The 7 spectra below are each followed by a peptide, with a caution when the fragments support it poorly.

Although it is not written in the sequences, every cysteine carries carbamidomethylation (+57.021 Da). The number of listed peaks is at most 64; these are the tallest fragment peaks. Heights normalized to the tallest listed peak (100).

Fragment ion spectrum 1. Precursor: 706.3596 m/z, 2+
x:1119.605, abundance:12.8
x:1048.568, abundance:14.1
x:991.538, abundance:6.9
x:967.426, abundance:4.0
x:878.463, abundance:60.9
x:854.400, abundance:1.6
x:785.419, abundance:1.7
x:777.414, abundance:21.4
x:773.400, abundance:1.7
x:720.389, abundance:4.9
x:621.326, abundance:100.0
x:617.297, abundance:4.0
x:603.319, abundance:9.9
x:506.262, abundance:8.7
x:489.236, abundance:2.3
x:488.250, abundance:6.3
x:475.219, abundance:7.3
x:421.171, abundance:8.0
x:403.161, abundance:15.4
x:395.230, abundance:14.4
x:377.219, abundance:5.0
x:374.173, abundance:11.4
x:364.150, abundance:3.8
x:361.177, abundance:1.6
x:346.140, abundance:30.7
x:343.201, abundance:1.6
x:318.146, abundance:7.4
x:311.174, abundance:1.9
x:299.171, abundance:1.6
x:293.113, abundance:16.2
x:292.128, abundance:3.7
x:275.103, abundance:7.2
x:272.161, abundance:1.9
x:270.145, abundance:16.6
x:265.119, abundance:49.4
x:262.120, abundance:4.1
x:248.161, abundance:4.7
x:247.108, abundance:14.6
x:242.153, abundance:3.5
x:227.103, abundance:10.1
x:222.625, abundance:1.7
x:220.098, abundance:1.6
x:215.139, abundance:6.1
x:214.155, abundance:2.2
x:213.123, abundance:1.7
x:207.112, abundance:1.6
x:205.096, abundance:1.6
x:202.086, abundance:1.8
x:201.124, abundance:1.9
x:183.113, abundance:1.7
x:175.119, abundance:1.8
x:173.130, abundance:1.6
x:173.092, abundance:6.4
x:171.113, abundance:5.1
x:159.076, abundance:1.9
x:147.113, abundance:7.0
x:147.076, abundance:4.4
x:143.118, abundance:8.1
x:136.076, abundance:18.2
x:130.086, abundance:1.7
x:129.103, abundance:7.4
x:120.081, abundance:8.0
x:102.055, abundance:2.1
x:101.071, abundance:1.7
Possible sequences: {"EYAGITGVPEFTK": 0.99}
Theoretical neutral mass: 1410.7031 Da
Matched intensity: 83%
Bonds covered: 10 of 12
Peak assignments:
x:1119.605, abundance:12.8, label:y(11)+
x:1048.568, abundance:14.1, label:y(10)+
x:991.538, abundance:6.9, label:y(9)+
x:967.426, abundance:4.0, label:n/a
x:878.463, abundance:60.9, label:y(8)+
x:854.400, abundance:1.6, label:n/a
x:785.419, abundance:1.7, label:n/a
x:777.414, abundance:21.4, label:y(7)+
x:773.400, abundance:1.7, label:n/a
x:720.389, abundance:4.9, label:y(6)+
x:621.326, abundance:100.0, label:y(5)+
x:617.297, abundance:4.0, label:b(6)-H2O+
x:603.319, abundance:9.9, label:y(5)-H2O+
x:506.262, abundance:8.7, label:y(4)-H2O+
x:489.236, abundance:2.3, label:n/a
x:488.250, abundance:6.3, label:n/a
x:475.219, abundance:7.3, label:int. PEFT
x:421.171, abundance:8.0, label:b(4)+
x:403.161, abundance:15.4, label:b(4)-H2O+
x:395.230, abundance:14.4, label:y(3)+
x:377.219, abundance:5.0, label:y(3)-H2O+
x:374.173, abundance:11.4, label:int. PEF
x:364.150, abundance:3.8, label:b(3)+
x:361.177, abundance:1.6, label:n/a
x:346.140, abundance:30.7, label:b(3)-H2O+
x:343.201, abundance:1.6, label:n/a
x:318.146, abundance:7.4, label:n/a
x:311.174, abundance:1.9, label:n/a
x:299.171, abundance:1.6, label:n/a
x:293.113, abundance:16.2, label:b(2)+
x:292.128, abundance:3.7, label:int. YAG
x:275.103, abundance:7.2, label:b(2)-H2O+
x:272.161, abundance:1.9, label:int. GIT
x:270.145, abundance:16.6, label:n/a
x:265.119, abundance:49.4, label:a(2)+
x:262.120, abundance:4.1, label:n/a
x:248.161, abundance:4.7, label:y(2)+
x:247.108, abundance:14.6, label:n/a
x:242.153, abundance:3.5, label:n/a
x:227.103, abundance:10.1, label:int. PE
x:222.625, abundance:1.7, label:n/a
x:220.098, abundance:1.6, label:n/a
x:215.139, abundance:6.1, label:int. IT
x:214.155, abundance:2.2, label:n/a
x:213.123, abundance:1.7, label:n/a
x:207.112, abundance:1.6, label:n/a
x:205.096, abundance:1.6, label:n/a
x:202.086, abundance:1.8, label:n/a
x:201.124, abundance:1.9, label:n/a
x:183.113, abundance:1.7, label:n/a
x:175.119, abundance:1.8, label:n/a
x:173.130, abundance:1.6, label:n/a
x:173.092, abundance:6.4, label:n/a
x:171.113, abundance:5.1, label:int. GI
x:159.076, abundance:1.9, label:int. TG
x:147.113, abundance:7.0, label:y(1)+
x:147.076, abundance:4.4, label:n/a
x:143.118, abundance:8.1, label:int. GI-CO
x:136.076, abundance:18.2, label:imm Y
x:130.086, abundance:1.7, label:y(1)-NH3+
x:129.103, abundance:7.4, label:y(1)-H2O+
x:120.081, abundance:8.0, label:imm F
x:102.055, abundance:2.1, label:a(1)+
x:101.071, abundance:1.7, label:n/a

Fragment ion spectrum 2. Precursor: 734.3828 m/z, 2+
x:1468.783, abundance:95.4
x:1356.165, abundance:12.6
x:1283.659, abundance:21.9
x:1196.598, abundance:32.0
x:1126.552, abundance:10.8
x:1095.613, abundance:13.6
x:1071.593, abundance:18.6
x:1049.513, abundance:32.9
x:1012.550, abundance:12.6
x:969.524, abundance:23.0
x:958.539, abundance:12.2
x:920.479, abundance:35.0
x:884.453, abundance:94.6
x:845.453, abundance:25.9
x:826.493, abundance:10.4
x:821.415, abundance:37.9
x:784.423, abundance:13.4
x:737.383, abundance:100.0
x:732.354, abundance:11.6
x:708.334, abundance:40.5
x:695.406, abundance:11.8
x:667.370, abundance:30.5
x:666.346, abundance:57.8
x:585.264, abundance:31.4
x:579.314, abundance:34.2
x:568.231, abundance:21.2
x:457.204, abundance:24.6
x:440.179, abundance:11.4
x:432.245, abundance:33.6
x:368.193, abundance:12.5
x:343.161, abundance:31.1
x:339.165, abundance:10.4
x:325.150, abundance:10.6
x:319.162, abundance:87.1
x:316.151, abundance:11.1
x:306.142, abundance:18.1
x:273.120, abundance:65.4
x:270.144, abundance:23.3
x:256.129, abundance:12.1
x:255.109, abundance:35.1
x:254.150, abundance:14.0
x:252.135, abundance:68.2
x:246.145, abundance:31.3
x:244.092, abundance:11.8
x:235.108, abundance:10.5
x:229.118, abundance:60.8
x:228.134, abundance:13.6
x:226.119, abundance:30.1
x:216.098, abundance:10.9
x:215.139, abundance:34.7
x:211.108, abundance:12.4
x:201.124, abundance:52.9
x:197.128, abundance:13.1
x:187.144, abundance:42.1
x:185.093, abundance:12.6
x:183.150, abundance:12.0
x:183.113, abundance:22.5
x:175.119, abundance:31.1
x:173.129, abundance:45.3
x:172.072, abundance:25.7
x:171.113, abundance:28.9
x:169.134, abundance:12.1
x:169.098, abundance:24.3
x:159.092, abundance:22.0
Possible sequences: {"GITFEVIAEDAFR": 0.90}
Theoretical neutral mass: 1466.7405 Da
Matched intensity: 12%
Bonds covered: 6 of 12
Peak assignments:
x:1468.783, abundance:95.4, label:n/a
x:1356.165, abundance:12.6, label:n/a
x:1283.659, abundance:21.9, label:n/a
x:1196.598, abundance:32.0, label:y(10)+
x:1126.552, abundance:10.8, label:n/a
x:1095.613, abundance:13.6, label:n/a
x:1071.593, abundance:18.6, label:n/a
x:1049.513, abundance:32.9, label:n/a
x:1012.550, abundance:12.6, label:n/a
x:969.524, abundance:23.0, label:n/a
x:958.539, abundance:12.2, label:n/a
x:920.479, abundance:35.0, label:y(8)+
x:884.453, abundance:94.6, label:n/a
x:845.453, abundance:25.9, label:n/a
x:826.493, abundance:10.4, label:n/a
x:821.415, abundance:37.9, label:y(7)+
x:784.423, abundance:13.4, label:n/a
x:737.383, abundance:100.0, label:n/a
x:732.354, abundance:11.6, label:n/a
x:708.334, abundance:40.5, label:y(6)+
x:695.406, abundance:11.8, label:n/a
x:667.370, abundance:30.5, label:n/a
x:666.346, abundance:57.8, label:n/a
x:585.264, abundance:31.4, label:n/a
x:579.314, abundance:34.2, label:n/a
x:568.231, abundance:21.2, label:n/a
x:457.204, abundance:24.6, label:n/a
x:440.179, abundance:11.4, label:n/a
x:432.245, abundance:33.6, label:n/a
x:368.193, abundance:12.5, label:n/a
x:343.161, abundance:31.1, label:n/a
x:339.165, abundance:10.4, label:n/a
x:325.150, abundance:10.6, label:n/a
x:319.162, abundance:87.1, label:n/a
x:316.151, abundance:11.1, label:n/a
x:306.142, abundance:18.1, label:n/a
x:273.120, abundance:65.4, label:n/a
x:270.144, abundance:23.3, label:n/a
x:256.129, abundance:12.1, label:n/a
x:255.109, abundance:35.1, label:n/a
x:254.150, abundance:14.0, label:b(3)-H2O+
x:252.135, abundance:68.2, label:n/a
x:246.145, abundance:31.3, label:n/a
x:244.092, abundance:11.8, label:n/a
x:235.108, abundance:10.5, label:n/a
x:229.118, abundance:60.8, label:n/a
x:228.134, abundance:13.6, label:n/a
x:226.119, abundance:30.1, label:n/a
x:216.098, abundance:10.9, label:n/a
x:215.139, abundance:34.7, label:n/a
x:211.108, abundance:12.4, label:n/a
x:201.124, abundance:52.9, label:n/a
x:197.128, abundance:13.1, label:n/a
x:187.144, abundance:42.1, label:n/a
x:185.093, abundance:12.6, label:n/a
x:183.150, abundance:12.0, label:n/a
x:183.113, abundance:22.5, label:n/a
x:175.119, abundance:31.1, label:y(1)+
x:173.129, abundance:45.3, label:n/a
x:172.072, abundance:25.7, label:n/a
x:171.113, abundance:28.9, label:b(2)+
x:169.134, abundance:12.1, label:n/a
x:169.098, abundance:24.3, label:n/a
x:159.092, abundance:22.0, label:n/a

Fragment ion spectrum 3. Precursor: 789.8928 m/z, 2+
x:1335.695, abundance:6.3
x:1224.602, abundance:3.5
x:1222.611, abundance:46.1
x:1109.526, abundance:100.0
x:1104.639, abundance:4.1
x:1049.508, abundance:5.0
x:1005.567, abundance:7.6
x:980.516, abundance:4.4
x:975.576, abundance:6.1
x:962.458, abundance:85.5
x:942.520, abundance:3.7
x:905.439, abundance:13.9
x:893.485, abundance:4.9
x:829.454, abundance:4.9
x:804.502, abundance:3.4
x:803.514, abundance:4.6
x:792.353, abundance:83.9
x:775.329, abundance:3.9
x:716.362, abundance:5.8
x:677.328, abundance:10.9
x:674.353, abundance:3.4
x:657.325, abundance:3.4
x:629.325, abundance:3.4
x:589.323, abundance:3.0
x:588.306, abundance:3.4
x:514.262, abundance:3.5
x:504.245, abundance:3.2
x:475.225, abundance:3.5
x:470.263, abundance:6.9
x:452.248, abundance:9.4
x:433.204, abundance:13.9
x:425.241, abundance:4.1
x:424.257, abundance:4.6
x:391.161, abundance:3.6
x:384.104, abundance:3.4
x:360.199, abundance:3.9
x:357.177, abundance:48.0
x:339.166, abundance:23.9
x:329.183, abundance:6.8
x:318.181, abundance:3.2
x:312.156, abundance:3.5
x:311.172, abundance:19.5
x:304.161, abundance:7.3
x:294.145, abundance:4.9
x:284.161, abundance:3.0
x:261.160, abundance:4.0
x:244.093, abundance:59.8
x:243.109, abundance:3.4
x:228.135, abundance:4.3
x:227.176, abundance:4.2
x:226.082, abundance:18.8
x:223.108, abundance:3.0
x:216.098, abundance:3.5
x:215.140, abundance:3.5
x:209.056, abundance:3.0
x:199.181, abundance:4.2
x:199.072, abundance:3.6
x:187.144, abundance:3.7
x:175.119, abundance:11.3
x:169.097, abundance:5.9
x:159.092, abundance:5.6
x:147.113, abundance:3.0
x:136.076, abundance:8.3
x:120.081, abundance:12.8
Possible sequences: {"ENILFGLPFDEER": 0.99}
Theoretical neutral mass: 1577.7726 Da
Matched intensity: 77%
Bonds covered: 9 of 12
Peak assignments:
x:1335.695, abundance:6.3, label:y(11)+
x:1224.602, abundance:3.5, label:n/a
x:1222.611, abundance:46.1, label:y(10)+
x:1109.526, abundance:100.0, label:y(9)+
x:1104.639, abundance:4.1, label:n/a
x:1049.508, abundance:5.0, label:n/a
x:1005.567, abundance:7.6, label:n/a
x:980.516, abundance:4.4, label:n/a
x:975.576, abundance:6.1, label:n/a
x:962.458, abundance:85.5, label:y(8)+
x:942.520, abundance:3.7, label:n/a
x:905.439, abundance:13.9, label:y(7)+
x:893.485, abundance:4.9, label:n/a
x:829.454, abundance:4.9, label:n/a
x:804.502, abundance:3.4, label:n/a
x:803.514, abundance:4.6, label:n/a
x:792.353, abundance:83.9, label:y(6)+
x:775.329, abundance:3.9, label:y(6)-NH3+
x:716.362, abundance:5.8, label:y(12)-H2O++
x:677.328, abundance:10.9, label:n/a
x:674.353, abundance:3.4, label:b(6)+
x:657.325, abundance:3.4, label:b(6)-NH3+
x:629.325, abundance:3.4, label:n/a
x:589.323, abundance:3.0, label:n/a
x:588.306, abundance:3.4, label:n/a
x:514.262, abundance:3.5, label:n/a
x:504.245, abundance:3.2, label:n/a
x:475.225, abundance:3.5, label:n/a
x:470.263, abundance:6.9, label:b(4)+
x:452.248, abundance:9.4, label:b(4)-H2O+
x:433.204, abundance:13.9, label:y(3)+
x:425.241, abundance:4.1, label:n/a
x:424.257, abundance:4.6, label:n/a
x:391.161, abundance:3.6, label:n/a
x:384.104, abundance:3.4, label:n/a
x:360.199, abundance:3.9, label:n/a
x:357.177, abundance:48.0, label:b(3)+
x:339.166, abundance:23.9, label:b(3)-H2O+
x:329.183, abundance:6.8, label:a(3)+
x:318.181, abundance:3.2, label:int. LFG
x:312.156, abundance:3.5, label:n/a
x:311.172, abundance:19.5, label:n/a
x:304.161, abundance:7.3, label:y(2)+
x:294.145, abundance:4.9, label:n/a
x:284.161, abundance:3.0, label:n/a
x:261.160, abundance:4.0, label:int. LF
x:244.093, abundance:59.8, label:b(2)+
x:243.109, abundance:3.4, label:n/a
x:228.135, abundance:4.3, label:int. NI
x:227.176, abundance:4.2, label:int. IL
x:226.082, abundance:18.8, label:b(2)-H2O+
x:223.108, abundance:3.0, label:n/a
x:216.098, abundance:3.5, label:a(2)+
x:215.140, abundance:3.5, label:n/a
x:209.056, abundance:3.0, label:n/a
x:199.181, abundance:4.2, label:int. IL-CO
x:199.072, abundance:3.6, label:n/a
x:187.144, abundance:3.7, label:n/a
x:175.119, abundance:11.3, label:y(1)+
x:169.097, abundance:5.9, label:n/a
x:159.092, abundance:5.6, label:n/a
x:147.113, abundance:3.0, label:n/a
x:136.076, abundance:8.3, label:n/a
x:120.081, abundance:12.8, label:imm F

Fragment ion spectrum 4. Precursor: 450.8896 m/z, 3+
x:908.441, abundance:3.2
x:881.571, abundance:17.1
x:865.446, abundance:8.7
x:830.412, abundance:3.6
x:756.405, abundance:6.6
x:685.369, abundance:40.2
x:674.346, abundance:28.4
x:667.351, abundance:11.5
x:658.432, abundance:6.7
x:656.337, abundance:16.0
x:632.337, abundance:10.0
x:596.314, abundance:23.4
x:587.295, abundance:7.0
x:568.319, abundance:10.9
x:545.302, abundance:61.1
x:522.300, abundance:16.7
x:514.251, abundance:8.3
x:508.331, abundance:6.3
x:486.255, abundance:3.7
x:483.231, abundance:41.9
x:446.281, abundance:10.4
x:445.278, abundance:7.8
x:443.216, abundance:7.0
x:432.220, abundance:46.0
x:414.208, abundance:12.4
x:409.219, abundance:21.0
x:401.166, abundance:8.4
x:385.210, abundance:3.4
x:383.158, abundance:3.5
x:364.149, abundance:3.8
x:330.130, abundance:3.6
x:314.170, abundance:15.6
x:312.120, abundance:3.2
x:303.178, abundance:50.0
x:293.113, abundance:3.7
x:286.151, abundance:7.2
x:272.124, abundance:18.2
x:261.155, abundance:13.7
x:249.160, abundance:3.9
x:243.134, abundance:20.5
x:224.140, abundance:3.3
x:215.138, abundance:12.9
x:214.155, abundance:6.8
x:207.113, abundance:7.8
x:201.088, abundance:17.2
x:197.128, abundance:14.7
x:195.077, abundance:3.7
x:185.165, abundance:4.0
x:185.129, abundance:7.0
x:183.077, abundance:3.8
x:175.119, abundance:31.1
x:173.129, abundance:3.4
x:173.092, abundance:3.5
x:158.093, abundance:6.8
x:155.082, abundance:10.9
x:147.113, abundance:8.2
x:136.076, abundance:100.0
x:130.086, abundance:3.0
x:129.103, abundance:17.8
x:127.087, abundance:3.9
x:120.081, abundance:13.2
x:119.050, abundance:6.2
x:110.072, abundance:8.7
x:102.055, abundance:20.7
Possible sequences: {"LEAEAYELEQR": 0.99}
Theoretical neutral mass: 1349.6463 Da
Matched intensity: 57%
Bonds covered: 9 of 10
Peak assignments:
x:908.441, abundance:3.2, label:y(7)+
x:881.571, abundance:17.1, label:n/a
x:865.446, abundance:8.7, label:n/a
x:830.412, abundance:3.6, label:n/a
x:756.405, abundance:6.6, label:n/a
x:685.369, abundance:40.2, label:n/a
x:674.346, abundance:28.4, label:y(5)+
x:667.351, abundance:11.5, label:n/a
x:658.432, abundance:6.7, label:n/a
x:656.337, abundance:16.0, label:y(5)-H2O+
x:632.337, abundance:10.0, label:n/a
x:596.314, abundance:23.4, label:n/a
x:587.295, abundance:7.0, label:n/a
x:568.319, abundance:10.9, label:n/a
x:545.302, abundance:61.1, label:y(4)+
x:522.300, abundance:16.7, label:n/a
x:514.251, abundance:8.3, label:b(5)+
x:508.331, abundance:6.3, label:n/a
x:486.255, abundance:3.7, label:a(5)+
x:483.231, abundance:41.9, label:n/a
x:446.281, abundance:10.4, label:n/a
x:445.278, abundance:7.8, label:n/a
x:443.216, abundance:7.0, label:b(4)+
x:432.220, abundance:46.0, label:y(3)+
x:414.208, abundance:12.4, label:y(3)-H2O+
x:409.219, abundance:21.0, label:n/a
x:401.166, abundance:8.4, label:int. EAEA
x:385.210, abundance:3.4, label:n/a
x:383.158, abundance:3.5, label:n/a
x:364.149, abundance:3.8, label:int. EAY
x:330.130, abundance:3.6, label:int. EAE
x:314.170, abundance:15.6, label:b(3)+
x:312.120, abundance:3.2, label:int. EAE-H2O
x:303.178, abundance:50.0, label:y(2)+
x:293.113, abundance:3.7, label:int. YE
x:286.151, abundance:7.2, label:y(2)-NH3+
x:272.124, abundance:18.2, label:int. AEA
x:261.155, abundance:13.7, label:n/a
x:249.160, abundance:3.9, label:n/a
x:243.134, abundance:20.5, label:b(2)+
x:224.140, abundance:3.3, label:n/a
x:215.138, abundance:12.9, label:a(2)+
x:214.155, abundance:6.8, label:n/a
x:207.113, abundance:7.8, label:n/a
x:201.088, abundance:17.2, label:int. EA
x:197.128, abundance:14.7, label:n/a
x:195.077, abundance:3.7, label:n/a
x:185.165, abundance:4.0, label:n/a
x:185.129, abundance:7.0, label:n/a
x:183.077, abundance:3.8, label:int. EA-H2O
x:175.119, abundance:31.1, label:y(1)+
x:173.129, abundance:3.4, label:n/a
x:173.092, abundance:3.5, label:int. EA-CO
x:158.093, abundance:6.8, label:y(1)-NH3+
x:155.082, abundance:10.9, label:n/a
x:147.113, abundance:8.2, label:n/a
x:136.076, abundance:100.0, label:imm Y
x:130.086, abundance:3.0, label:n/a
x:129.103, abundance:17.8, label:n/a
x:127.087, abundance:3.9, label:n/a
x:120.081, abundance:13.2, label:n/a
x:119.050, abundance:6.2, label:n/a
x:110.072, abundance:8.7, label:n/a
x:102.055, abundance:20.7, label:imm E

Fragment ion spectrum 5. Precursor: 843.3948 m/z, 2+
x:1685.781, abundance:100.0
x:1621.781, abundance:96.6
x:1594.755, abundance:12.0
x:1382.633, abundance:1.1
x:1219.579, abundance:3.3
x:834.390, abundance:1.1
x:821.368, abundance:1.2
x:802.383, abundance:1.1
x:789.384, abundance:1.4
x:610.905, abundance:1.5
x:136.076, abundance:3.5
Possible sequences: {"M(ox)RYPETEETLTSGR": 0.60}
Peak assignments:
x:1685.781, abundance:100.0, label:p+
x:1621.781, abundance:96.6, label:n/a
x:1594.755, abundance:12.0, label:n/a
x:1382.633, abundance:1.1, label:y(12)+
x:1219.579, abundance:3.3, label:y(11)+
x:834.390, abundance:1.1, label:p-H2O++
x:821.368, abundance:1.2, label:n/a
x:802.383, abundance:1.1, label:n/a
x:789.384, abundance:1.4, label:n/a
x:610.905, abundance:1.5, label:n/a
x:136.076, abundance:3.5, label:imm Y

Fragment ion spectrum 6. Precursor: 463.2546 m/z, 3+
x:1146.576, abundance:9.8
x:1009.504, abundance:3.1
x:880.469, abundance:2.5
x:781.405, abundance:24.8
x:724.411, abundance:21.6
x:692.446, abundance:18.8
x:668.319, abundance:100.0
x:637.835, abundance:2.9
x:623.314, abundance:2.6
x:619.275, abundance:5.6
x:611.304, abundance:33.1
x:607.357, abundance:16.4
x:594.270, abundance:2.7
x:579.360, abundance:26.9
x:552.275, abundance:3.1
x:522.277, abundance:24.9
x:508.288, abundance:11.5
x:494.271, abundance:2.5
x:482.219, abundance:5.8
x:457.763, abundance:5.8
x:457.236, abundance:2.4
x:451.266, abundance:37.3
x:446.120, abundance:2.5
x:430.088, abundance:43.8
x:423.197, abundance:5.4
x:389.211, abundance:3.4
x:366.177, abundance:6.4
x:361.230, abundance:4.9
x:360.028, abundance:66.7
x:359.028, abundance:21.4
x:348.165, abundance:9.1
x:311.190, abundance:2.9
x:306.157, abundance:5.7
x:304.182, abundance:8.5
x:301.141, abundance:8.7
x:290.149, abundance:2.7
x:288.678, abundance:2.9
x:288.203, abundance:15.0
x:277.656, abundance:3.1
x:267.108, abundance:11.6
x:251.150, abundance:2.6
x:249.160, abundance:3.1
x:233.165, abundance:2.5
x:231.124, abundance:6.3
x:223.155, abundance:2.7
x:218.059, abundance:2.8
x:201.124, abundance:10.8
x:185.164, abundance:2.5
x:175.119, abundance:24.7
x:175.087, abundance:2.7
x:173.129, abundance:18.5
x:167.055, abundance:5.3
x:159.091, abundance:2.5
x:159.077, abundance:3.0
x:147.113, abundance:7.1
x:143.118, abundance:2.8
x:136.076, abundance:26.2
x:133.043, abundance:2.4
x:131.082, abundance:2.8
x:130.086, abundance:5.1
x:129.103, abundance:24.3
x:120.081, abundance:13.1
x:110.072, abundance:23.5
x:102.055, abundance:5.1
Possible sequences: {"LKHEVLGCYLR": 0.99}
Theoretical neutral mass: 1386.7442 Da
Matched intensity: 53%
Bonds covered: 10 of 10
Peak assignments:
x:1146.576, abundance:9.8, label:y(9)+
x:1009.504, abundance:3.1, label:y(8)+
x:880.469, abundance:2.5, label:y(7)+
x:781.405, abundance:24.8, label:y(6)+
x:724.411, abundance:21.6, label:n/a
x:692.446, abundance:18.8, label:n/a
x:668.319, abundance:100.0, label:y(5)+
x:637.835, abundance:2.9, label:y(10)++
x:623.314, abundance:2.6, label:n/a
x:619.275, abundance:5.6, label:n/a
x:611.304, abundance:33.1, label:y(4)+
x:607.357, abundance:16.4, label:b(5)+
x:594.270, abundance:2.7, label:y(4)-NH3+
x:579.360, abundance:26.9, label:a(5)+
x:552.275, abundance:3.1, label:n/a
x:522.277, abundance:24.9, label:n/a
x:508.288, abundance:11.5, label:b(4)+
x:494.271, abundance:2.5, label:int. KHEV
x:482.219, abundance:5.8, label:n/a
x:457.763, abundance:5.8, label:n/a
x:457.236, abundance:2.4, label:n/a
x:451.266, abundance:37.3, label:y(3)+
x:446.120, abundance:2.5, label:n/a
x:430.088, abundance:43.8, label:n/a
x:423.197, abundance:5.4, label:n/a
x:389.211, abundance:3.4, label:n/a
x:366.177, abundance:6.4, label:int. HEV
x:361.230, abundance:4.9, label:b(3)-H2O+
x:360.028, abundance:66.7, label:n/a
x:359.028, abundance:21.4, label:n/a
x:348.165, abundance:9.1, label:int. HEV-H2O
x:311.190, abundance:2.9, label:n/a
x:306.157, abundance:5.7, label:y(4)++
x:304.182, abundance:8.5, label:b(5)++
x:301.141, abundance:8.7, label:n/a
x:290.149, abundance:2.7, label:n/a
x:288.678, abundance:2.9, label:n/a
x:288.203, abundance:15.0, label:y(2)+
x:277.656, abundance:3.1, label:n/a
x:267.108, abundance:11.6, label:int. HE
x:251.150, abundance:2.6, label:n/a
x:249.160, abundance:3.1, label:n/a
x:233.165, abundance:2.5, label:n/a
x:231.124, abundance:6.3, label:n/a
x:223.155, abundance:2.7, label:n/a
x:218.059, abundance:2.8, label:int. GC
x:201.124, abundance:10.8, label:n/a
x:185.164, abundance:2.5, label:n/a
x:175.119, abundance:24.7, label:y(1)+
x:175.087, abundance:2.7, label:n/a
x:173.129, abundance:18.5, label:n/a
x:167.055, abundance:5.3, label:n/a
x:159.091, abundance:2.5, label:n/a
x:159.077, abundance:3.0, label:n/a
x:147.113, abundance:7.1, label:n/a
x:143.118, abundance:2.8, label:n/a
x:136.076, abundance:26.2, label:imm Y
x:133.043, abundance:2.4, label:imm C(cam)
x:131.082, abundance:2.8, label:n/a
x:130.086, abundance:5.1, label:n/a
x:129.103, abundance:24.3, label:n/a
x:120.081, abundance:13.1, label:n/a
x:110.072, abundance:23.5, label:imm H
x:102.055, abundance:5.1, label:imm E

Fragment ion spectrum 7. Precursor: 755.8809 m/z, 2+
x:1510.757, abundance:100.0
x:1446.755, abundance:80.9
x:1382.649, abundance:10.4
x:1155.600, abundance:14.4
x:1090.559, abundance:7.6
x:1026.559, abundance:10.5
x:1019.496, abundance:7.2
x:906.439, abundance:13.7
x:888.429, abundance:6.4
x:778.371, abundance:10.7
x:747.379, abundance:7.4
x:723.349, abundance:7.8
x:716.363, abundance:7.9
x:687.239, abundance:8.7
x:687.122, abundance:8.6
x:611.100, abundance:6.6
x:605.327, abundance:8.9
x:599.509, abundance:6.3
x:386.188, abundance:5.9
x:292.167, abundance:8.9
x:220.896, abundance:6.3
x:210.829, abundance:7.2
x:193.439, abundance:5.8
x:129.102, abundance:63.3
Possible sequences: {"KYEAIQQQM(ox)LDK": 0.90}
Theoretical neutral mass: 1509.7497 Da
Matched intensity: 64%
Bonds covered: 5 of 11
Peak assignments:
x:1510.757, abundance:100.0, label:p+
x:1446.755, abundance:80.9, label:n/a
x:1382.649, abundance:10.4, label:y(11)+
x:1155.600, abundance:14.4, label:y(10)-CH4SO+
x:1090.559, abundance:7.6, label:y(9)+
x:1026.559, abundance:10.5, label:y(9)-CH4SO+
x:1019.496, abundance:7.2, label:n/a
x:906.439, abundance:13.7, label:y(7)+
x:888.429, abundance:6.4, label:y(7)-H2O+
x:778.371, abundance:10.7, label:y(6)+
x:747.379, abundance:7.4, label:p-NH3++
x:723.349, abundance:7.8, label:n/a
x:716.363, abundance:7.9, label:b(6)-NH3+
x:687.239, abundance:8.7, label:n/a
x:687.122, abundance:8.6, label:n/a
x:611.100, abundance:6.6, label:n/a
x:605.327, abundance:8.9, label:b(5)+
x:599.509, abundance:6.3, label:n/a
x:386.188, abundance:5.9, label:n/a
x:292.167, abundance:8.9, label:b(2)+
x:220.896, abundance:6.3, label:n/a
x:210.829, abundance:7.2, label:n/a
x:193.439, abundance:5.8, label:n/a
x:129.102, abundance:63.3, label:y(1)-H2O+

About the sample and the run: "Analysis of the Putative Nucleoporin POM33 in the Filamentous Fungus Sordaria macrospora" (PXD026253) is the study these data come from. Organism of origin: Sordaria macrospora. Protein cleavage by trypsin. Tandem mass spectra were obtained on Q Exactive HF. Note that fragments of known charge are reported as if singly charged.